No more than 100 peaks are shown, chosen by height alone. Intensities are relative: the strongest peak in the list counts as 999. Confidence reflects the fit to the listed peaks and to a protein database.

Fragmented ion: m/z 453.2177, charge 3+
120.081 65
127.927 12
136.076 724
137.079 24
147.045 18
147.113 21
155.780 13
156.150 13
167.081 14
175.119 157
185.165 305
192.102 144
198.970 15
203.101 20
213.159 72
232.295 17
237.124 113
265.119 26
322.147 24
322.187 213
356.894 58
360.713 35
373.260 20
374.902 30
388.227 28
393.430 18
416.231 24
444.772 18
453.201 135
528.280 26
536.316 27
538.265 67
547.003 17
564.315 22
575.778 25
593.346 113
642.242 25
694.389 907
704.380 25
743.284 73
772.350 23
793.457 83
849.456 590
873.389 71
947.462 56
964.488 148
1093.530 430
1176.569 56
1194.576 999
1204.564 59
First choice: YTEDERLEFR
Assignment confidence: 99%
Other candidates: none
Modifications: none; Formula: C59H88N16O21; Precursor error: +0.2 ppm; Intensity explained: 61%; Bond coverage: 8 of 9; Protein match: Uncharacterized protein LOC113498258 (LOC113498258, A0A7E5W120); Location: 241-250; Observed mass: 1356.631 Da
Ions assigned:
* 1194.576 = y9
* 136.076 = Imm-Y
* 849.456 = y6
* 1093.530 = y8
* 322.187 = y2
* 175.119 = y1
* 964.488 = y7
* 237.124 = a2
* 538.265 = y8-H2O²⁺
* 120.081 = Imm-F
* 947.462 = y7-NH3
* 1176.569 = y9-H2O
* 360.713 = y5²⁺
* 528.280 = int. ERLE
* 265.119 = b2
* 137.079 = Imm-Y M+1
* 416.231 = y6-H2O²⁺
* 564.315 = y4

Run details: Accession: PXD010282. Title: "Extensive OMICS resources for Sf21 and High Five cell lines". The study's record names Spodoptera frugiperda and Trichoplusia ni. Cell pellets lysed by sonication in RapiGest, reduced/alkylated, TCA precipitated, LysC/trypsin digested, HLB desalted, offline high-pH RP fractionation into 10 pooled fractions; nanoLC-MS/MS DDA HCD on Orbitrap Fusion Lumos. Sample conditions: strain: High Five; material: cells; extract: tryptic peptides, high pH reversed-phase prefractionated; method: MaxQuant Andromeda peak list, HCD FTMS. Protease used: trypsin. Processing: isotope clusters collapsed and converted to charge 1; other peaks left as measured.